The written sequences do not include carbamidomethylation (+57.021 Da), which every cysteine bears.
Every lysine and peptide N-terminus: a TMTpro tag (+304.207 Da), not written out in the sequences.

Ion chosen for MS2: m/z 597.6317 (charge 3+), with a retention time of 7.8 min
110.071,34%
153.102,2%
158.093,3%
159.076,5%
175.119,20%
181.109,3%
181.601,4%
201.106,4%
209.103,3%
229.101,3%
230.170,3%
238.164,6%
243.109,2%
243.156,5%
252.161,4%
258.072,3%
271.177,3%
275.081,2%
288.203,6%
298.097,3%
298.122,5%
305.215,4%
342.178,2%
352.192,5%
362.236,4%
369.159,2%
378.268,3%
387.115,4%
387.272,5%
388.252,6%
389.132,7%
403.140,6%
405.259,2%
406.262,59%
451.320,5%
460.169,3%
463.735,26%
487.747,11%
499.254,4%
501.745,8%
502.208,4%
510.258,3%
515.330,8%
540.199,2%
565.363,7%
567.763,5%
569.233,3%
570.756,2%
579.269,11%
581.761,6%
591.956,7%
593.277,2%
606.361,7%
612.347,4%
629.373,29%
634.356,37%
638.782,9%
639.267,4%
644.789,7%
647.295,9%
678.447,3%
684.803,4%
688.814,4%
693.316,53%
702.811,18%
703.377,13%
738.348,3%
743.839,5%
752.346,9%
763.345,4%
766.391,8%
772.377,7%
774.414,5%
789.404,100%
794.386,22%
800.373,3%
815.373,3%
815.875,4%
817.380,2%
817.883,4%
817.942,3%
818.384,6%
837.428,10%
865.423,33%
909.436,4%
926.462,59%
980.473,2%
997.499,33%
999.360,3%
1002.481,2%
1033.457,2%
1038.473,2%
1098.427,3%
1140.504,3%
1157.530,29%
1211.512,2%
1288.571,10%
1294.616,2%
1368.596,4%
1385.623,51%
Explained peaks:
175.119,y1
288.203,y2
387.272,y3
515.330,y4
629.373,y5
789.404,y6
926.462,y7
463.735,y7++
997.499,y8
499.254,y8++
1157.530,y9
579.269,y9++
1288.571,y10
644.789,y10++
1385.623,y11
693.316,y11++
406.262,b1
634.356,b3
794.386,b4
865.423,b5
1002.481,b6
501.745,b6++
581.761,b7++
638.782,b8++
702.811,b9++
752.346,b10++
158.093,y1-NH3
271.177,y2-NH3
612.347,y5-NH3
772.377,y6-NH3
909.436,y7-NH3
980.473,y8-NH3
1140.504,y9-NH3
570.756,y9-NH3++
1368.596,y11-NH3
684.803,y11-NH3++
743.839,b10-NH3++
800.373,b11-NH3++
378.268,a1
606.361,a3
766.391,a4
837.428,a5
591.956,precursor-NH3+++
181.109,int AH-CO
201.106,int PM-CO
209.103,int AH
229.101,int PM
243.109,int NQ
275.081,int CN
298.097,int HC
342.178,int NQV
389.132,int PMC
403.140,int CNQ
460.169,int PMCA
502.208,int CNQV
540.199,int HCNQ
110.071,immonium H
305.215,whole tag
Best hit: TPMCAHCNQVIR (high, 99%)
Backbone bonds with an ion: 11 of 11 | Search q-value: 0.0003 | Protein match: PDZ and LIM domain protein 5 (Pdlim5, Q8CI51) | Species: Mus musculus | Observed mass: 1789.873 Da

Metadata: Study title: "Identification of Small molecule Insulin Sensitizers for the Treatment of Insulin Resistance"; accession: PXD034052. Taxon: Mus musculus. The sample: multiplex: pooled TMTpro-16plex channels of mixed experimental conditions. Peptides were produced with trypsin as the protease. The mass spectrometer used was Orbitrap Eclipse, with HCD as the fragmentation method.